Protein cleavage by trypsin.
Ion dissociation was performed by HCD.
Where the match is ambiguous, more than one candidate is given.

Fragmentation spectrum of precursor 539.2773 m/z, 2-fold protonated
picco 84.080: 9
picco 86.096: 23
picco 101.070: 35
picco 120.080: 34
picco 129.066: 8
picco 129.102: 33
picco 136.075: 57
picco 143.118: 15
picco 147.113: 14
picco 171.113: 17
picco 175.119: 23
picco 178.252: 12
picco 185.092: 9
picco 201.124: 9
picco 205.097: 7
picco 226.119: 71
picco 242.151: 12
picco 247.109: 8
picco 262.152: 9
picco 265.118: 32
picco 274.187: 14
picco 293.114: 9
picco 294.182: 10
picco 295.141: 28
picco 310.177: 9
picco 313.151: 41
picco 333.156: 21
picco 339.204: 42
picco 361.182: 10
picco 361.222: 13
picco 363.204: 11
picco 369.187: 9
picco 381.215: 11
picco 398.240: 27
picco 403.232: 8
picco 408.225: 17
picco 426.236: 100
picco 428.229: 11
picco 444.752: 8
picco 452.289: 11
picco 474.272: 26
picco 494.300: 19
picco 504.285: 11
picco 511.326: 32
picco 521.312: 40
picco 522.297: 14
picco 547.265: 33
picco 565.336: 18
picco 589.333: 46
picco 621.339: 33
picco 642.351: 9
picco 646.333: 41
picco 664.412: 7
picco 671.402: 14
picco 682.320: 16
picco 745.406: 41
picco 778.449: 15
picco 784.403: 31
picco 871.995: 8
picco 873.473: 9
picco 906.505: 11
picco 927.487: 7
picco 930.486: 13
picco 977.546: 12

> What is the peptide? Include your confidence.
{"FGQVVWGER": 0.99}

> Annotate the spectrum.
Imm-Q at 101.070 | Imm-F at 120.080 | y1 at 175.119 | b2 at 205.097 | b3 at 333.156 | y3 at 361.182 | y7-H2O++ at 428.229 | y4 at 547.265 | y5 at 646.333 | y6 at 745.406 | y7 at 873.473 | y8 at 930.486

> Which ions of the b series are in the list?
b2 and b3.

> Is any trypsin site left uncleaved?
No.

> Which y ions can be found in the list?
y1, y3, y4, y5, y6, y7 and y8.